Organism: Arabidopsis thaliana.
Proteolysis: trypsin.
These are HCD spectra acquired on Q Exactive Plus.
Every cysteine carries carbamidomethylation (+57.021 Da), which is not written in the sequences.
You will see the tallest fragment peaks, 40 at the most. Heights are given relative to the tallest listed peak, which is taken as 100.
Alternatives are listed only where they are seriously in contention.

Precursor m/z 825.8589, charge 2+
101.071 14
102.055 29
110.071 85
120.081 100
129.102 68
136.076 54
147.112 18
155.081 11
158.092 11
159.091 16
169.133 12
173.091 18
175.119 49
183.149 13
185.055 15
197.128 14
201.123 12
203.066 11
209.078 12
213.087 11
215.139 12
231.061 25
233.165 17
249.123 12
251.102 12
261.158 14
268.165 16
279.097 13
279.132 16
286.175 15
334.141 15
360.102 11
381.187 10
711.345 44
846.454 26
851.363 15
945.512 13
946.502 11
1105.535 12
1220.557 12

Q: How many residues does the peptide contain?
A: Peptide length = 13 residues.

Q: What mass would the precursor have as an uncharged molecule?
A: Mass (neutral) 1649.703 Da, computed as (m/z − 1.00728) × 2.

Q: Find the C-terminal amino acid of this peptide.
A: Arginine, written R.

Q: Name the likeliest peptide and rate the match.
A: DDEADCVYTFFLR (confidence 99%)

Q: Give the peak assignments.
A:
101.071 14 n/a
102.055 29 immonium E
110.071 85 n/a
120.081 100 immonium F
129.102 68 n/a
136.076 54 immonium Y
147.112 18 n/a
155.081 11 n/a
158.092 11 y1-NH3
159.091 16 n/a
169.133 12 n/a
173.091 18 n/a
175.119 49 y1
183.149 13 n/a
185.055 15 n/a
197.128 14 n/a
201.123 12 n/a
203.066 11 a2
209.078 12 n/a
213.087 11 n/a
215.139 12 n/a
231.061 25 b2
233.165 17 n/a
249.123 12 n/a
251.102 12 n/a
261.158 14 n/a
268.165 16 n/a
279.097 13 n/a
279.132 16 n/a
286.175 15 n/a
334.141 15 n/a
360.102 11 b3
381.187 10 n/a
711.345 44 n/a
846.454 26 y6
851.363 15 n/a
945.512 13 y7
946.502 11 n/a
1105.535 12 y8
1220.557 12 y9

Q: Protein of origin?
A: PLAT domain-containing protein 2 (PLAT2, Q9SIE7), residues 26 to 38.

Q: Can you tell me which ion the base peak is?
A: That peak, m/z 120.081, is immonium F: the immonium ion of phenylalanine.

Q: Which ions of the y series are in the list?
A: y1, y6, y7, y8 and y9.